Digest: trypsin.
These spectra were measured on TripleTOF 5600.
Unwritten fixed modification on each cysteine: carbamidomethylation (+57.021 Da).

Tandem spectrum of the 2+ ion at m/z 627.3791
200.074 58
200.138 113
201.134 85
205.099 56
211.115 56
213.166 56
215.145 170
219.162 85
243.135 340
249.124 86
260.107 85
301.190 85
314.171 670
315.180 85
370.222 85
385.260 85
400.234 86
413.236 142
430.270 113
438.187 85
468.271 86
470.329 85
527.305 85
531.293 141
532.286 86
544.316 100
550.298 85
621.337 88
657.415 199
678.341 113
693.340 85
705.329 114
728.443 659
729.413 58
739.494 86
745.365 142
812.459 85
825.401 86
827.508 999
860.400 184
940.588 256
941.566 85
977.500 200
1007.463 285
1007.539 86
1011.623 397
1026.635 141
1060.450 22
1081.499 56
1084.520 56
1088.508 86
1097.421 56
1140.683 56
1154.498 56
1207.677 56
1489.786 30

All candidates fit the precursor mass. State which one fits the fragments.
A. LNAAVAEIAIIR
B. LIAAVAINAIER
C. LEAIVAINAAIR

LEAIVAINAAIR, candidate C.

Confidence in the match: 99%
Peaks accounted for: [(827.508, "y_8"), (314.171, "b_3"), (728.443, "y_7"), (1011.623, "y_10"), (243.135, "b_2"), (940.588, "y_9"), (657.415, "y_6"), (413.236, "internal EAIV"), (430.270, "y_4"), (544.316, "y_5"), (1140.683, "y_11")]